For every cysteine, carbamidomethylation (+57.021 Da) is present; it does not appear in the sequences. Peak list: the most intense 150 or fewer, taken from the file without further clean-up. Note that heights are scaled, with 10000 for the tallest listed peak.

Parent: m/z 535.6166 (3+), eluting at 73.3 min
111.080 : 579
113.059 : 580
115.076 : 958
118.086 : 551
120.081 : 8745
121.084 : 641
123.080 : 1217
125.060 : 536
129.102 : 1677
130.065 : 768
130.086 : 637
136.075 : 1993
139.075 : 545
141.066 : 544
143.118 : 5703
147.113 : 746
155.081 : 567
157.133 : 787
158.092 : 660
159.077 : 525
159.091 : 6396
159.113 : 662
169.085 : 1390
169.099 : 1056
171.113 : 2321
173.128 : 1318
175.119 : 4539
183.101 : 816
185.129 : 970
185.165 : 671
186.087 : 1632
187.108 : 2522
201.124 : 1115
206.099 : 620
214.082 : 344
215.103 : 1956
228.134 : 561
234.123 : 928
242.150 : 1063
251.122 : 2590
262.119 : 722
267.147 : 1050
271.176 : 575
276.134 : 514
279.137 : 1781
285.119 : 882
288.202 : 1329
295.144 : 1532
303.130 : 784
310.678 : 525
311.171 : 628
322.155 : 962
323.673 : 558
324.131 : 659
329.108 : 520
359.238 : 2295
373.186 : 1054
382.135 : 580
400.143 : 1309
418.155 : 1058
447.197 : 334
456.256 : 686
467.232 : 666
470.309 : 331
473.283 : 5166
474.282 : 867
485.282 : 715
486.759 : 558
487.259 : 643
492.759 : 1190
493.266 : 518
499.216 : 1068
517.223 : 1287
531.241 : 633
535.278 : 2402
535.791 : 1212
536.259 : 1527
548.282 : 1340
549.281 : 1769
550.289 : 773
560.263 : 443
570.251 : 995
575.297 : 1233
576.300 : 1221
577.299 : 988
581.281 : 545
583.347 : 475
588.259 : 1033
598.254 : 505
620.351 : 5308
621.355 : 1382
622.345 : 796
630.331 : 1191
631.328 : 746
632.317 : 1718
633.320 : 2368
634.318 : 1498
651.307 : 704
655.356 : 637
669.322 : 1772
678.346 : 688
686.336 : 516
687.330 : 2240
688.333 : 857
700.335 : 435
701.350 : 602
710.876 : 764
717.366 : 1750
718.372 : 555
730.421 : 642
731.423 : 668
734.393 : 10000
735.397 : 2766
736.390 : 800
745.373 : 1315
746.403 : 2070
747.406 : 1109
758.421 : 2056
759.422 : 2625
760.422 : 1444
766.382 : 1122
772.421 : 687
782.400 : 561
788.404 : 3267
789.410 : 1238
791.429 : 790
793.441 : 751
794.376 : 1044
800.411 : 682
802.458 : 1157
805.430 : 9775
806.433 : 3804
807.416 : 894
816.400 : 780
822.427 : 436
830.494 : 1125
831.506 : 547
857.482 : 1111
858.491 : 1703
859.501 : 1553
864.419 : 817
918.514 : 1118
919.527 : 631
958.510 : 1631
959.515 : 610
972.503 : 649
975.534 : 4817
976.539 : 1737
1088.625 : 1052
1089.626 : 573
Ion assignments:
120.081 → Imm-F
121.084 → Imm-F isotope
141.066 → int SA-H2O
143.118 → int LG-CO
157.133 → int AL-CO
158.092 → y1-NH3
159.077 → int SA
171.113 → int LG
175.119 → y1
185.129 → int AL
186.087 → int AN
187.108 → a2
215.103 → b2
234.123 → int NF-CO
242.150 → int ALG
262.119 → int NF
271.176 → y2-NH3
288.202 → y2
303.130 → int GSSA
310.678 → y5++
359.238 → y3
447.197 → int ANFN
456.256 → y4-NH3
473.283 → y4
474.282 → y4 isotope
499.216 → b6-H2O
517.223 → b6
620.351 → y5
621.355 → y5 isotope
669.322 → b8-H2O
687.330 → b8
688.333 → b8 isotope
717.366 → y6-NH3
718.372 → y6-NH3 isotope
734.393 → y6
735.397 → y6 isotope
772.421 → a9
782.400 → b9-H2O
788.404 → y7-NH3
789.410 → y7-NH3 isotope
800.411 → b9
805.430 → y7
806.433 → y7 isotope
918.514 → y8
958.510 → y9-NH3
959.515 → y9-NH3 isotope
975.534 → y9
976.539 → y9 isotope
1088.625 → y10
1089.626 → y10 isotope
Suggested sequence: VDGSSALGLANFNAIR [confident]
PTMs: none
Calculated mass: 1603.8318 Da
Protein: Collagen alpha-3(VI) chain (COL6A3, P12111)
Position in protein: 450-465
Taxon: Homo sapiens
Stretches of unproven order: V1-D2, G3-A6

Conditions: Organism: Homo sapiens. Experimental condition: material: lung tissue; clinical group: lung adenocarcinoma tumor; method: nanoLC-MS/MS, Q Exactive Plus, data-dependent, label-free. The technique used to fragment the peptides was HCD.